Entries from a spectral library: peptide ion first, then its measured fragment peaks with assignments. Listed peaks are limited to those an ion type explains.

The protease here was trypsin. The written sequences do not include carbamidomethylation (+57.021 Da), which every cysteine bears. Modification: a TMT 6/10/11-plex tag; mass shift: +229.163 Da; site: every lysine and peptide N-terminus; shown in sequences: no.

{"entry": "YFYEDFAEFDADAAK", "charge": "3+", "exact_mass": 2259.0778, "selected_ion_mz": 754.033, "data": [[120.081, 100, "F immonium"], [136.075, 12, "Y immonium"], [159.076, 4, "internal DA-CO"], [187.071, 6, "internal DA"], [201.086, 11, "internal AE"], [230.169, 40, "cleaved tag"], [235.107, 7, "internal DF-CO"], [263.102, 12, "internal DF"], [365.238, 3, "a1"], [376.274, 50, "y1"], [393.232, 11, "b1"], [447.311, 44, "y2"], [518.348, 32, "y3"], [540.300, 17, "b2"], [633.374, 23, "y4"], [703.362, 14, "b3"], [819.437, 9, "y6"], [832.403, 12, "b4"], [947.430, 70, "b5"], [966.503, 4, "y7"], [1066.502, 4, "a6"], [1094.499, 17, "b6"], [1165.534, 11, "b7"], [1294.576, 7, "b8"]]}
ID confidence: very high, 99%

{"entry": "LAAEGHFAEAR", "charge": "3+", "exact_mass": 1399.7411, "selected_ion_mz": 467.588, "data": [[110.071, 100, "H immonium"], [120.081, 10, "F immonium"], [158.092, 8, "y1-NH3"], [167.093, 9, "internal GH-CO"], [175.119, 14, "y1"], [191.118, 3, "internal FA-CO"], [195.087, 6, "internal GH"], [201.087, 4, "internal AE"], [219.112, 5, "internal FA"], [229.129, 6, "y2-NH3"], [230.170, 20, "cleaved tag"], [246.156, 31, "y2"], [315.259, 6, "a1"], [343.254, 14, "b1"], [348.154, 3, "internal FAE"], [365.684, 4, "y6++"], [375.198, 4, "y3"], [386.296, 3, "a2"], [404.729, 7, "b6++"], [414.291, 21, "b2"], [446.235, 19, "y4"], [457.333, 3, "a3"], [485.328, 20, "b3"], [586.375, 6, "a4"], [593.303, 32, "y5"], [614.370, 21, "b4"], [671.391, 33, "b5"], [787.384, 3, "y7"]]}
ID confidence: very high, 99%